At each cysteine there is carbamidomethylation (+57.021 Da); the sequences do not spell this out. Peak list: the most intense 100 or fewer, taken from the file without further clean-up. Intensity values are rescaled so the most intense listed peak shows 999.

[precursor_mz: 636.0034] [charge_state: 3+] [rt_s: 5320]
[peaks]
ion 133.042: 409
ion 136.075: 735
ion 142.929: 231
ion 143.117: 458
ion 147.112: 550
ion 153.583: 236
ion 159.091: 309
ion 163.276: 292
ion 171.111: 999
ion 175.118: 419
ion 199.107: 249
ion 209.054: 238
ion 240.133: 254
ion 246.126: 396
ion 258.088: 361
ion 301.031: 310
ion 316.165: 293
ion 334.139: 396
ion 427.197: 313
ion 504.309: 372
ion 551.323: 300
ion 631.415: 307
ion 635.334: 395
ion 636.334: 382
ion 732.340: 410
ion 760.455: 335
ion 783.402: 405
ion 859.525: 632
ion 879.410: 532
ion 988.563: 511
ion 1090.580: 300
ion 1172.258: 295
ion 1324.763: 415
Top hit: TPCLDFALEVEKITAAK
Match confidence: 90%
Competing matches: none found
Molecular formula: C85H140N20O27S; Mass error: -1.8 ppm; Intensity explained: 36%; Backbone bonds with an ion: 7 of 16; Organism: Nitrospira moscoviensis
Labelled peaks: 133.04: immonium C(cam) | 147.11: y1 | 171.11: a2 | 199.11: b2 | 334.14: internal DFA | 551.32: y10++ | 631.42: y6 | 760.46: y7 | 859.53: y8 | 988.56: y9

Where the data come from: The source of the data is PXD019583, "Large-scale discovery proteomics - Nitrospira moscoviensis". Sample source (organism): Nitrospira moscoviensis. Sample details: run type: fraction series; strain: M-1; genome: NZ_CP011801.1; material: cells; medium: NOB mineral salts medium with nitrite; setting: membrane bioreactor, steady state; extract: soluble protein fraction, high pH reversed-phase fractionated; fraction: high pH fraction 8. Proteins were cut into peptides with trypsin. Instrument = Q Exactive.